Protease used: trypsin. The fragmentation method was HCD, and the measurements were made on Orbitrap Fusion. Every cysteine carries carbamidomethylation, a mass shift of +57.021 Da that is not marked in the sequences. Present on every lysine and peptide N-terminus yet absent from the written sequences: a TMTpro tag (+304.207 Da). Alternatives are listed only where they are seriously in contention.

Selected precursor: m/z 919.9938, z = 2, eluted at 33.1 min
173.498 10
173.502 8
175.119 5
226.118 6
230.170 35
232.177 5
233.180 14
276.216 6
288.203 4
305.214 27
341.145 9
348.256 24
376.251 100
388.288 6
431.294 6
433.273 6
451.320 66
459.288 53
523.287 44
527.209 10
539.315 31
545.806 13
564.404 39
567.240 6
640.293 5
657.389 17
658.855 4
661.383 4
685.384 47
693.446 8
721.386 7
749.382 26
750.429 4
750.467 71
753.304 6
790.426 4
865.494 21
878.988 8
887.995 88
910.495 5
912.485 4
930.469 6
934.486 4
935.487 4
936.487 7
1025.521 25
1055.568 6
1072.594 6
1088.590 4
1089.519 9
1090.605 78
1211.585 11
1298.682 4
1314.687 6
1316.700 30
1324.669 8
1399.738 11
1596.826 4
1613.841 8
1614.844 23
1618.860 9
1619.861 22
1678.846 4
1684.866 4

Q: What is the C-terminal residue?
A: The residue is lysine (K).

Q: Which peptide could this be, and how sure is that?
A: AM(ox)PEPQDGELK
ID confidence: near certain, 99%

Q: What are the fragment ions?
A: 226.12 [PQ internal] | 305.21 [cleaved tag] | 341.15 [PQD internal] | 348.26 [a1+] | 376.25 [b1+] | 451.32 [y1+] | 459.29 [b2-CH4SO+] | 523.29 [b2+] | 527.21 [PQDGE internal] | 545.81 [y7++] | 564.40 [y2+] | 567.24 [PEPQD internal] | 640.29 [PQDGEL internal] | 658.86 [y9++] | 685.38 [b4-CH4SO+] | 693.45 [y3+] | 721.39 [a4+] | 749.38 [b4+] | 750.47 [y4+] | 865.49 [y5+] | 888.00 [prec-CH4SO++] | 910.50 [b6-CH4SO+] | 1025.52 [b7-CH4SO+] | 1072.59 [y7-H2O+] | 1089.52 [b7+] | 1090.61 [y7+] | 1211.59 [b9-CH4SO+] | 1298.68 [y9-H2O+] | 1316.70 [y9+] | 1324.67 [b10-CH4SO+] | 1399.74 [y10-CH4SO+]

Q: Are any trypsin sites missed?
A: None present.

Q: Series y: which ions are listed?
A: y1, y2, y3, y4, y5, y7 and y9.

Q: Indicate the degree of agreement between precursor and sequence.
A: Theoretical m/z = 919.9943, thus error = -0.6 ppm.

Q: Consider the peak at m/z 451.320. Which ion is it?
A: Identity of m/z 451.320: y1+ - the last residue (K), charge 1+.